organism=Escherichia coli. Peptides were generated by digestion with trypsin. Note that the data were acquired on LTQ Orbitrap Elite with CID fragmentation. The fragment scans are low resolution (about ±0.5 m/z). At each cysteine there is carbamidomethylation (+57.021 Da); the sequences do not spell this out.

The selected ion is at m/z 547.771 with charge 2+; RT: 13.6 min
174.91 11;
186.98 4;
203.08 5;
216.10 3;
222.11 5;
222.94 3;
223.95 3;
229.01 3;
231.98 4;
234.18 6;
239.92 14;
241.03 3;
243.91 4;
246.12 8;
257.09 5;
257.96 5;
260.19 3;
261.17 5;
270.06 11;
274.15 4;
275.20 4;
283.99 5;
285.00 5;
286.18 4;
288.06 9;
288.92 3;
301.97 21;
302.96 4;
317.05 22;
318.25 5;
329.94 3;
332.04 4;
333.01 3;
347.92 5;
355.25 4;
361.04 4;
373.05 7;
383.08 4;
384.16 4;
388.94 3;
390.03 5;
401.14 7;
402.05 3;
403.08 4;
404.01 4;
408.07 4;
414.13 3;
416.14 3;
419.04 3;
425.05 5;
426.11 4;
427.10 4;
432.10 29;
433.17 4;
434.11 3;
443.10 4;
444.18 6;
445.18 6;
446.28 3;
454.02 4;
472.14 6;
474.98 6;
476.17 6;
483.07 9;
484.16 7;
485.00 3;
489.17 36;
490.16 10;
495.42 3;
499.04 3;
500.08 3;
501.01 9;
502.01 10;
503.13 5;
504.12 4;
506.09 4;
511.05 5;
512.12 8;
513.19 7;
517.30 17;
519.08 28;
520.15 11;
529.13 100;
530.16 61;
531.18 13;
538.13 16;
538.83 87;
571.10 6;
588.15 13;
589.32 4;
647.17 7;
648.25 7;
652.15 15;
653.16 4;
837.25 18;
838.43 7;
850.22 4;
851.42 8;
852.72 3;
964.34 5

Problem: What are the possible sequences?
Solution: EKGQYPMNK, probability 0.98

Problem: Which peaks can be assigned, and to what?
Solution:
538.83 precursor-H2O(2+)
489.17 y4
837.25 y7
652.15 y5
239.92 b2-H2O
588.15 b5-H2O
490.16 y4 iso1
483.07 y8(2+)
838.43 y7 iso1
261.17 y2
257.96 b2
443.10 b4
589.32 b5-H2O iso1
653.16 y5 iso1

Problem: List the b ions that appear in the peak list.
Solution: b2 and b4.

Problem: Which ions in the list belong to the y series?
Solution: y2, y4, y5, y7 and y8.